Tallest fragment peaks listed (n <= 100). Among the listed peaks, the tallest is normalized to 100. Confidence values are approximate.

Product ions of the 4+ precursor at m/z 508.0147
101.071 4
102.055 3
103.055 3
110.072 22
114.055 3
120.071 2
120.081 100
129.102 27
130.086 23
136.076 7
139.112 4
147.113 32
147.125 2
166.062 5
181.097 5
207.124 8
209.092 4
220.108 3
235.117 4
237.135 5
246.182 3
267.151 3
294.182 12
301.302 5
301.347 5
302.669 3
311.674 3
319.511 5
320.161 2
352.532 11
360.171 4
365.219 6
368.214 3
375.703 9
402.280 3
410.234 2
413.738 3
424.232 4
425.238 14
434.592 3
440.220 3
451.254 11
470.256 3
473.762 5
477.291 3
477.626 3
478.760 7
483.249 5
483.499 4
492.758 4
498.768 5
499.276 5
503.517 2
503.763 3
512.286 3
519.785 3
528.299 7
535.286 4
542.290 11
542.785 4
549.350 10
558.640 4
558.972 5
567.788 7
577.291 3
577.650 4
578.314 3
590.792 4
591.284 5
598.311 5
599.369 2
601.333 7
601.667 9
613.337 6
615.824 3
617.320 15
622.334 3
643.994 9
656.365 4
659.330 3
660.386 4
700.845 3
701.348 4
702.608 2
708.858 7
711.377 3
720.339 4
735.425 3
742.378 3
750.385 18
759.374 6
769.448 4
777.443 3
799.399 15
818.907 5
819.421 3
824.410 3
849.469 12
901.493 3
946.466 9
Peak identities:
147.113: y1
294.182: y2
365.219: y3
512.286: y4
613.337: y5
742.378: y6
799.399: y7
946.466: y8
590.792: y10(2+)
818.907: y14(2+)
598.311: y15(3+)
643.994: y16(3+)
483.249: y16(4+)
237.135: b2
622.334: b5
311.674: b5(2+)
735.425: b6
368.214: b6(2+)
849.469: b7
425.238: b7(2+)
473.762: b8(2+)
542.290: b9(2+)
615.824: b10(2+)
708.858: b12(2+)
759.374: b13(2+)
129.102: y1-H2O
130.086: y1-NH3
302.669: b5-H2O(2+)
750.385: b13-H2O(2+)
824.410: b14-NH3(2+)
503.517: p-H2O(4+)
503.763: p-NH3(4+)
207.124: int(PH-CO)
235.117: int(PH)
320.161: int(TFA)
101.071: imm. Q
102.055: imm. E
110.072: imm. H
120.081: imm. F
483.499: y16(4+)+i
Peptide call: VHRQTLNPHFGETFAFK, probability 99%
PTMs: none | Theoretical neutral mass: 2028.0330 Da | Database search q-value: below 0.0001 | Protein's organism: Mus musculus | Residues whose order the peaks leave open: Q4-T5

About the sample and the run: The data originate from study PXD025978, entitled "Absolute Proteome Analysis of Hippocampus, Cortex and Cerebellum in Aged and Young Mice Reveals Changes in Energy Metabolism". The sample was prepared from Mus musculus. The sample: strain: C57BL/10J; extract: SDS lysate, MED FASP LysC and trypsin digest. Protein digestion was performed with trypsin. The fragmentation method was HCD, and the measurements were made on Q Exactive HF.